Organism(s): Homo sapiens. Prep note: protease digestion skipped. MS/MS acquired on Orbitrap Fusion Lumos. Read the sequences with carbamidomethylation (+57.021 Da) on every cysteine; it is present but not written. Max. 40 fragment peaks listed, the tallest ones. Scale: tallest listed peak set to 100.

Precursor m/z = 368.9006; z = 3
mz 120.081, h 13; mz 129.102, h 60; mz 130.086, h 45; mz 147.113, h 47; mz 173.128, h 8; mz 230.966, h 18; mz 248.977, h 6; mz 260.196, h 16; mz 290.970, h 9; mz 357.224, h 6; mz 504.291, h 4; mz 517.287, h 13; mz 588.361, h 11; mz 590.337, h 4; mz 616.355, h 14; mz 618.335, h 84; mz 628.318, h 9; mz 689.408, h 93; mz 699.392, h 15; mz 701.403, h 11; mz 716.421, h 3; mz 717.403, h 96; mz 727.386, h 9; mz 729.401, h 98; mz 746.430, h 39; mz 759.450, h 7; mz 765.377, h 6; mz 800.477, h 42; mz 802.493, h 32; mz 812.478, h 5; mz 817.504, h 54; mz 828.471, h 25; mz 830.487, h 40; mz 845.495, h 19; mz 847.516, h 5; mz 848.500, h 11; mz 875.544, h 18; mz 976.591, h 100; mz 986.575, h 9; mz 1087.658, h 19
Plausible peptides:
- KTVRFNVLK	near certain
PTMs: none
Elemental formula: C51H89N15O12
Explained intensity: 50%
Bonds covered: 5 of 8
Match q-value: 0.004
Protein's organism: Homo sapiens
Stretches of unproven order: V3-N6
Fragment ions:
120.081: imm(F)
129.102: y(1)-H2O
130.086: y(1)-NH3
147.113: y(1)
260.196: y(2)
357.224: int. TVR
504.291: int. TVRF
517.287: int. VRFN
729.401: b(6)-NH3
746.430: b(6)
759.450: y(6)-NH3
817.504: a(7)
828.471: b(7)-NH3
845.495: b(7)
875.544: y(7)
976.591: y(8)